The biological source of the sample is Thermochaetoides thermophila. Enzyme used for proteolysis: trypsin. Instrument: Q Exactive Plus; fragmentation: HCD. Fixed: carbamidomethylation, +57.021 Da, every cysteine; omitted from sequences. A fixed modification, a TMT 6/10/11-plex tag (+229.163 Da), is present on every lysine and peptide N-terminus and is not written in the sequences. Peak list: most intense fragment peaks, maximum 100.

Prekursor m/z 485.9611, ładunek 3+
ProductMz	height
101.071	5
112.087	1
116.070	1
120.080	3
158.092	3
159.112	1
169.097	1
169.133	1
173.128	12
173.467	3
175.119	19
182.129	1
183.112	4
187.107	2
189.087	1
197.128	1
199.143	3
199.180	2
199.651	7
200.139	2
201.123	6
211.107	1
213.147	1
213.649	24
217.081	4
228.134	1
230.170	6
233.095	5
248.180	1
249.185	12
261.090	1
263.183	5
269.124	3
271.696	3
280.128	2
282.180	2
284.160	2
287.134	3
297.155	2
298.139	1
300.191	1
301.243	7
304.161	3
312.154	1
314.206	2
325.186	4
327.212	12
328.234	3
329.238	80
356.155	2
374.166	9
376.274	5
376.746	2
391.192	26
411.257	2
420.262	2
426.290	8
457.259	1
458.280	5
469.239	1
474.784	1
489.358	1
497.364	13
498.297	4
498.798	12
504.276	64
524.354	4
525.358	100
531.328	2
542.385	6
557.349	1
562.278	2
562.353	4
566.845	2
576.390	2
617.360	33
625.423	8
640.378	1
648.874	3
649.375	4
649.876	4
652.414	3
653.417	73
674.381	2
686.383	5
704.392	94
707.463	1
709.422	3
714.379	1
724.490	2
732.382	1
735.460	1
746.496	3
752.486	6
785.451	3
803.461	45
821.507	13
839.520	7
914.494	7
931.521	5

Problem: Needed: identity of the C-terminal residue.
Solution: R = arginine.

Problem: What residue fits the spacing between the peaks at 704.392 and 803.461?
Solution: Gap 99.069: valine (V), residue mass 99.068.

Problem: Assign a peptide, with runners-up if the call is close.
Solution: VPVQVSILSER [99%]

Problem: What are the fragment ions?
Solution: 175.119 = y1; 304.161 = y2; 391.192 = y3; 504.276 = y4; 617.360 = y5; 704.392 = y6; 803.461 = y7; 931.521 = y8; 329.238 = b1; 426.290 = b2; 525.358 = b3; 653.417 = b4; 752.486 = b5; 839.520 = b6; 158.092 = y1-NH3; 287.134 = y2-NH3; 374.166 = y3-NH3; 686.383 = y6-H2O; 785.451 = y7-H2O; 914.494 = y8-NH3; 457.259 = y8-H2O++; 735.460 = b5-NH3; 821.507 = b6-H2O; 301.243 = a1; 497.364 = a3; 625.423 = a4; 724.490 = a5; 159.112 = VS-CO internal; 169.097 = VS-H2O internal; 169.133 = PV-CO internal; 173.128 = SI-CO internal; 183.112 = SI-H2O internal; 187.107 = VS internal; 189.087 = SE-CO internal; 197.128 = PV internal; 200.139 = VQ-CO internal; 201.123 = SI internal; 217.081 = SE internal; 228.134 = VQ internal; 282.180 = VSI-H2O internal; 300.191 = VSI internal; 314.206 = SIL internal; 325.186 = PVQ internal; 101.071 = immonium Q; 112.087 = immonium R-NH3; 230.170 = cleaved tag

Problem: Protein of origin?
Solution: Putative oxysterol binding protein (CTHT_0051110, G0SDA8, Chaetomium thermophilum), residues 2263 to 2273.